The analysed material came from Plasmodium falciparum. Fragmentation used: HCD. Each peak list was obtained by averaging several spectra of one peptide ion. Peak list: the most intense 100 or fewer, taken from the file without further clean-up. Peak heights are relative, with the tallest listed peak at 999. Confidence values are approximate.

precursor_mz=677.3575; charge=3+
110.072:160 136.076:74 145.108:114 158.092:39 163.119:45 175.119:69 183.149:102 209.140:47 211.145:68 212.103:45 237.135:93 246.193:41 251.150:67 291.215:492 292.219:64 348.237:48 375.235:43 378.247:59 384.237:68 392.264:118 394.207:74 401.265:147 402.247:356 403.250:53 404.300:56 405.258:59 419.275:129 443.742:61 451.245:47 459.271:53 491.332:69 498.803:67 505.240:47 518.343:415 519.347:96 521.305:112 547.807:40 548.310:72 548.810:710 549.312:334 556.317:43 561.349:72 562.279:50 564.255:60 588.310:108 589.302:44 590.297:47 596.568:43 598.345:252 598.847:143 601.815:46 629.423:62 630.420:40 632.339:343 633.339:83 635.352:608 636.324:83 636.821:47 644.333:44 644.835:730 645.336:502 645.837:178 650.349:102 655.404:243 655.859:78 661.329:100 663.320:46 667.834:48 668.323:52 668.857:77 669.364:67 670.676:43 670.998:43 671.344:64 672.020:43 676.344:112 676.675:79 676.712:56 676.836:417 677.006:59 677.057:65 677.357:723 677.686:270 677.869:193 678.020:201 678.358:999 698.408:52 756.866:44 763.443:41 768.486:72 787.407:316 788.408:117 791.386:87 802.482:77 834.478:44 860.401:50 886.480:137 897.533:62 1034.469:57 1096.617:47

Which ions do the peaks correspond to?
  291.22 y1
  419.28 y2
  518.34 y3
  655.40 y4
  768.49 y5
  897.53 y6
  498.80 y7++
  556.32 y8++
  402.25 b3
  562.28 b4
  663.32 b5
  791.39 b6
  1034.47 b8
  756.87 b12++
  401.27 y2-H2O
  547.81 y8-NH3++
  384.24 b3-H2O
  677.36 parent+++
  110.07 H immonium
  145.11 whole tag
  292.22 y1 13C
  403.25 b3 13C
  519.35 y3 13C
  677.69 parent+++ 13C
  678.02 parent+++ 13C2

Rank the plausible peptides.
[+144.1021]-IGSC[+57.0215]TQQDVELHVQK[+144.1021]
P(correct): 0.99

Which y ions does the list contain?
y1, y2, y3, y4, y5, y6, y7 and y8.